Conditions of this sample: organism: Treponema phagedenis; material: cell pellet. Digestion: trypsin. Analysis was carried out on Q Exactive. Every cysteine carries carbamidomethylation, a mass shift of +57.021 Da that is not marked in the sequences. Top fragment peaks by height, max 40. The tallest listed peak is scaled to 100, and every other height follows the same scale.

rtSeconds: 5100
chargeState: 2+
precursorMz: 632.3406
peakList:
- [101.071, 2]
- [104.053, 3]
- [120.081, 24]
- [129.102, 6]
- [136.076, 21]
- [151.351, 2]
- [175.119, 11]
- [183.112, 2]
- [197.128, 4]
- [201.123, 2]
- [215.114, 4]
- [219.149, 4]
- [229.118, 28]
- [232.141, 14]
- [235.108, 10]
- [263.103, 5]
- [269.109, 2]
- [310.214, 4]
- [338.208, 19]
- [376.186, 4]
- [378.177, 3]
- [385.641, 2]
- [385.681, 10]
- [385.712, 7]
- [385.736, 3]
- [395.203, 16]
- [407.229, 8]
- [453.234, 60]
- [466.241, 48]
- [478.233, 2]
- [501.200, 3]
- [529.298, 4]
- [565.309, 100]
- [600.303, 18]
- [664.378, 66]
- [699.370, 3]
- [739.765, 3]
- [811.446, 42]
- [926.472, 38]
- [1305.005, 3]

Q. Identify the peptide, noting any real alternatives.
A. (pyro)-QIIDFVVAYGR
Confidence: confident
Other contenders: none found

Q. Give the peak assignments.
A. 565.309 -> y5, 664.378 -> y6, 453.234 -> b4, 466.241 -> y4, 811.446 -> y7, 926.472 -> y8, 229.118 -> int. ID, 120.081 -> immonium F, 136.076 -> immonium Y, 338.208 -> b3, 600.303 -> b5, 395.203 -> y3, 232.141 -> y2, 175.119 -> y1, 235.108 -> int. AY, 263.103 -> int. DF, 215.114 -> y2-NH3, 376.186 -> int. IDF, 310.214 -> a3, 197.128 -> a2, 378.177 -> y3-NH3, 699.370 -> b6, 101.071 -> immonium Q, 201.123 -> int. ID-CO

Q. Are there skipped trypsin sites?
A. No.

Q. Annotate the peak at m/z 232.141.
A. Ion y2 is the peak at m/z 232.141: the last 2 residues (GR), charge 1+.

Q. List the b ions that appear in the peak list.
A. b3, b4, b5 and b6.